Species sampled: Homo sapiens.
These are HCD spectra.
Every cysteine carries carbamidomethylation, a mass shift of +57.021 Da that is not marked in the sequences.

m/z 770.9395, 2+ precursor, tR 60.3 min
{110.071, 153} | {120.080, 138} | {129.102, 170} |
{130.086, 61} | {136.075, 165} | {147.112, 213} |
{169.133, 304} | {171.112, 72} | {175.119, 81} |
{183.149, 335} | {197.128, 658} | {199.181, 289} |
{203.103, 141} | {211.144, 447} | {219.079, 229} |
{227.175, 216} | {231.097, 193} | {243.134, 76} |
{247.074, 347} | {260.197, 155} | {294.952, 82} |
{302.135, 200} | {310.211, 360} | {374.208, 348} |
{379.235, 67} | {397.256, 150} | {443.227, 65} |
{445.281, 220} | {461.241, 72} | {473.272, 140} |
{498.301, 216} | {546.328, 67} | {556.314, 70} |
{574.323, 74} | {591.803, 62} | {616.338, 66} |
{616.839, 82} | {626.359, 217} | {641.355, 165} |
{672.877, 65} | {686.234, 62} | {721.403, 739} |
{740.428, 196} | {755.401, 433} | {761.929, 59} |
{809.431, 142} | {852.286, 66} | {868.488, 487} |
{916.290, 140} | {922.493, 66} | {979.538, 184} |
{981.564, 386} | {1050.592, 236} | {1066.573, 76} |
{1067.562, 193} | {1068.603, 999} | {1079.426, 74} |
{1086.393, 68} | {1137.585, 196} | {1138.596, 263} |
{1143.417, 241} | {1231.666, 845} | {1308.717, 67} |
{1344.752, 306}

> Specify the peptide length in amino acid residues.
13 amino acid residues.

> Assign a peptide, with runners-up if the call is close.
VPLYSLLEQTHLK
Match confidence: 0.99

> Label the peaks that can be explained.
y1 = 147.11 | y2 = 260.20 | y3 = 397.26 | y4 = 498.30 | y5 = 626.36 | y6 = 755.40 | y7 = 868.49 | y8 = 981.56 | y9 = 1068.60 | y10 = 1231.67 | y10^2 = 616.34 | y11 = 1344.75 | y11^2 = 672.88 | y12^2 = 721.40 | b2 = 197.13 | b3 = 310.21 | b4 = 473.27 | y1-18 = 129.10 | y1-17 = 130.09 | y9-18 = 1050.59 | a2 = 169.13 | a4 = 445.28 | parent-18^2 = 761.93 | int. PL-28 = 183.15 | int. LL-28 = 199.18 | int. PL = 211.14 | int. LL = 227.18 | int. LE = 243.13 | int. PLY = 374.21 | int. PLYS = 461.24 | int. PLYSL = 574.32 | immonium H = 110.07 | immonium Y = 136.08 | y10^2 iso1 = 616.84

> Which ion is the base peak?
m/z 1068.603 is due to y9, that is, the last 9 residues (SLLEQTHLK), charge 1+.

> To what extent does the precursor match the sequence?
Referenced to the computed m/z of 770.9403, the error is -1.1 ppm.